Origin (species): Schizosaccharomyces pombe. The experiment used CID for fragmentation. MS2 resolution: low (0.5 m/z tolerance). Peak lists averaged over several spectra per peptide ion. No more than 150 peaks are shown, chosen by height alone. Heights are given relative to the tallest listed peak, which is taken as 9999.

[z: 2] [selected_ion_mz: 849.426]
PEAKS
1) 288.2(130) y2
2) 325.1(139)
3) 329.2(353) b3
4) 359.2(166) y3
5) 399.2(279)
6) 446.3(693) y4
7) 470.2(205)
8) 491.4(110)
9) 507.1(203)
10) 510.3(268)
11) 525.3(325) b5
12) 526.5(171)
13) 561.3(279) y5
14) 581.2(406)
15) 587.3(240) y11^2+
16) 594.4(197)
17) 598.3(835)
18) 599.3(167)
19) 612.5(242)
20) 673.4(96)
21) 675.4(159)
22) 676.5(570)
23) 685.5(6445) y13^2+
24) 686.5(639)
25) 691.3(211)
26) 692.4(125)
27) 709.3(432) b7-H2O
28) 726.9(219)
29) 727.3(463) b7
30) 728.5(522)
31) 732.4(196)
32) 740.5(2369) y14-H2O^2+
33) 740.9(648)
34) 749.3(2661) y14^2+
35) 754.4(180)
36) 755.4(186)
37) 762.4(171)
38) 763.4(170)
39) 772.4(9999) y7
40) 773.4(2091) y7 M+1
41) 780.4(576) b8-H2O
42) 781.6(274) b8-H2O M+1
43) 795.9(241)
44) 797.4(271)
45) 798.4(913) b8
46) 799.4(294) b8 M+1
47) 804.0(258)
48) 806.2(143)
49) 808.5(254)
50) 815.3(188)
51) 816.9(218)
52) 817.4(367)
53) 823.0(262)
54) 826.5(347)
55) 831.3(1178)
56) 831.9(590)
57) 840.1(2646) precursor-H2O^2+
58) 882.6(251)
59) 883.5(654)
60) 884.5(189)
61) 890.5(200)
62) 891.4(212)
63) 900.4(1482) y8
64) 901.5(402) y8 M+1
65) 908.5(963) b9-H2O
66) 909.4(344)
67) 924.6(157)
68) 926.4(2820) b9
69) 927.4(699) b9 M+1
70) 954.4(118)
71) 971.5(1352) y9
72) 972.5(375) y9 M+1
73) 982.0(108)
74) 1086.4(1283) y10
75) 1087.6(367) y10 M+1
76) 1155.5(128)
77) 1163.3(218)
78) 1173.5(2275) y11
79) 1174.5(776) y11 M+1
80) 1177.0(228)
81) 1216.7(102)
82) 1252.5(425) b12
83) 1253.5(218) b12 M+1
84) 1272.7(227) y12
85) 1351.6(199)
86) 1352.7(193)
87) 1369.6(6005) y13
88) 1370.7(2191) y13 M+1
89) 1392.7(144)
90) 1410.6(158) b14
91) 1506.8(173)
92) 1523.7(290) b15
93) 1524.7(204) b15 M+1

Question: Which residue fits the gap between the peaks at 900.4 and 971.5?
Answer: A residue mass of 71.0, that of alanine (A), matches the observed gap of 71.1.

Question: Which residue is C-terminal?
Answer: Arginine, written R.

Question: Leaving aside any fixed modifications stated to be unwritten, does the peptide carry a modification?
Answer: Modifications to report: none.

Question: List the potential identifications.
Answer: SIQPVSDAQPNDSALR
Assignment confidence: 0.99

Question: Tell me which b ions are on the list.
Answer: b3, b5, b7, b8, b9, b12, b14 and b15.

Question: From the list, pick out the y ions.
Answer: y2, y3, y4, y5, y7, y8, y9, y10, y11, y12, y13 and y14.